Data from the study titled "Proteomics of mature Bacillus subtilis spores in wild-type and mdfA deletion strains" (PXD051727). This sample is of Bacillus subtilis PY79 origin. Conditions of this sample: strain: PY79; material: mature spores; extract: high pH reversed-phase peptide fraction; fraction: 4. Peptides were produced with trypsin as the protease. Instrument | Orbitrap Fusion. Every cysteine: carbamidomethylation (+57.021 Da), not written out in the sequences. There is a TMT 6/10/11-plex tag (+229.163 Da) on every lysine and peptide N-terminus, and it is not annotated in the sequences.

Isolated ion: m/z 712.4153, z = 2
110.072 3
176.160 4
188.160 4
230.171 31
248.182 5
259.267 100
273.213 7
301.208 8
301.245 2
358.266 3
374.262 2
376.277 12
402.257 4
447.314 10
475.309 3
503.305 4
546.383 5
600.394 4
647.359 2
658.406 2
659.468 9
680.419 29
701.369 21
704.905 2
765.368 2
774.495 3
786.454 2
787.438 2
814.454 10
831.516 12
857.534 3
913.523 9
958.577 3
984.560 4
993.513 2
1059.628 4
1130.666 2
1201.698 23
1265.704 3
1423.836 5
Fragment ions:
376.277 → y1
447.314 → y2
546.383 → y3
659.468 → y4
774.495 → y5
301.208 → b1
402.257 → b2
503.305 → b3
765.368 → b5
358.266 → y1-H2O
857.534 → y6-CH4SO
958.577 → y7-CH4SO
1059.628 → y8-CH4SO
701.369 → b5-CH4SO
814.454 → b6-CH4SO
913.523 → b7-CH4SO
984.560 → b8-CH4SO
273.213 → a1
374.262 → a2
475.309 → a3
680.419 → precursor-CH4SO^2
1423.836 → precursor
230.171 → tag ion
Candidates, best first:
* ATTM(+15.99)DLVAK	0.99
Modified residues: oxidation on M4
Formula: C56[13C]8H112N12[15N]2O19S
Error: +0.2 ppm
Share of listed intensity explained: 52%
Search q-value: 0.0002
Species: Bacillus subtilis